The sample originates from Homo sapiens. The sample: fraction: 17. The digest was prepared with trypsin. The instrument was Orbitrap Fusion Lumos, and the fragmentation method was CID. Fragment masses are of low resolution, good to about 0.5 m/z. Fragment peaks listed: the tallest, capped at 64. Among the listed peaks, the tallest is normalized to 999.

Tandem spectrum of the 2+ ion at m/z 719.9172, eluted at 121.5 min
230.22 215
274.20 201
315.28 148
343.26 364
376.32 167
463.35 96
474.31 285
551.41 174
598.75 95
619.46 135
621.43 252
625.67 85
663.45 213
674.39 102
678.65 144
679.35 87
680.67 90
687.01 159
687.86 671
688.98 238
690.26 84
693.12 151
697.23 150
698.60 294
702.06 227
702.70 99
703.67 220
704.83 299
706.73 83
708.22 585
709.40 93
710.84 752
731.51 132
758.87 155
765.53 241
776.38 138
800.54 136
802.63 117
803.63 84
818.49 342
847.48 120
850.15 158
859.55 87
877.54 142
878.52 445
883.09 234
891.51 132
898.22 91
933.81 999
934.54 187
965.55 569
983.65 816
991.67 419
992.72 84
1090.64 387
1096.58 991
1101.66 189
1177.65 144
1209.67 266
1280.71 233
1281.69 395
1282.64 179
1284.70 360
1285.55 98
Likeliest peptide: [TMT6plex]-LMFSGLLVSSR (confident, 99%)
Modified residues: a TMT 6/10/11-plex tag on the N-terminus
Elemental formula: C62[13C]4H112N15[15N]O17S
Monoisotopic mass: 1437.8217 Da
Protein's organism: Homo sapiens
Order not fixed by the main ion series: S10-R11
Fragment ions: {"315.28": "a1", "343.26": "b1", "474.31": "b2", "621.43": "b3", "674.39": "y6", "708.22": "b4", "709.40": "b4 M+1", "710.84": "precursor-H2O^2", "731.51": "y7", "765.53": "b5", "818.49": "y8", "878.52": "b6", "965.55": "y9", "991.67": "b7", "992.72": "b7 M+1", "1090.64": "b8", "1096.58": "y10", "1177.65": "b9"}